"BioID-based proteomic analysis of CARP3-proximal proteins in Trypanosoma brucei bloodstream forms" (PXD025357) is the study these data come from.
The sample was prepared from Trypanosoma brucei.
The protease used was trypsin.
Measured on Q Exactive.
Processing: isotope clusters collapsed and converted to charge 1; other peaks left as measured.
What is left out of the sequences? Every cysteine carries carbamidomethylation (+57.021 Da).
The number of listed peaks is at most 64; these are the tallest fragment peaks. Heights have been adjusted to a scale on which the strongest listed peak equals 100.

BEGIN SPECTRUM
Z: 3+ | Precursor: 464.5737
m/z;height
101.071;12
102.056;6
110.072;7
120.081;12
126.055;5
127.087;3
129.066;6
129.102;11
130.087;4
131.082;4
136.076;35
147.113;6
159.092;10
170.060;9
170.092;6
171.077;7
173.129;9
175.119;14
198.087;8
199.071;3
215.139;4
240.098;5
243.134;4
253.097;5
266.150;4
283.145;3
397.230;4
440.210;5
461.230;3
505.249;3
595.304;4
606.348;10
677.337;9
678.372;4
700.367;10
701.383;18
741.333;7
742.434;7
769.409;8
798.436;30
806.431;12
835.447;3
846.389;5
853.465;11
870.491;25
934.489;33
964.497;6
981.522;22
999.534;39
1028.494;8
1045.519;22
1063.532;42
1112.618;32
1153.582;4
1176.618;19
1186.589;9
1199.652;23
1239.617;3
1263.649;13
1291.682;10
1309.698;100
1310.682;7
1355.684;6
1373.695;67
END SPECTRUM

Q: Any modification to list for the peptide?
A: Yes, record oxidation on M9.

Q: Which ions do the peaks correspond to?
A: y1 at 175.119, y5 at 678.372, y6 at 806.431, y7 at 934.489, y8 at 1063.532, y9 at 1176.618, y10 at 1263.649, y3-NH3 at 461.230, y6-CH4SO at 742.434, y7-CH4SO at 870.491, y8-CH4SO at 999.534, y8-H2O at 1045.519, y9-CH4SO at 1112.618, y10-CH4SO at 1199.652, b2-H2O at 198.087, b2-NH3 at 199.071, b4-H2O at 440.210, a1 at 101.071, immonium E at 102.056

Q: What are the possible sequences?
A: QSLEQQSLM(+15.99)RR
Reliability: very high, 99%

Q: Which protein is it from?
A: Sodium stibogluconate resistance protein (Tb07.27E10.660, Q57ZF5), residues 468 to 478.

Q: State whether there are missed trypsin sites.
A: Yes; the enzyme missed 1, after R10.

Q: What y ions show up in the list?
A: y1, y5, y6, y7, y8, y9 and y10.

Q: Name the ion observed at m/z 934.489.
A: Ion: y7. m/z: 934.489. Corresponds to the last 7 residues (QQSLMRR), charge 1+.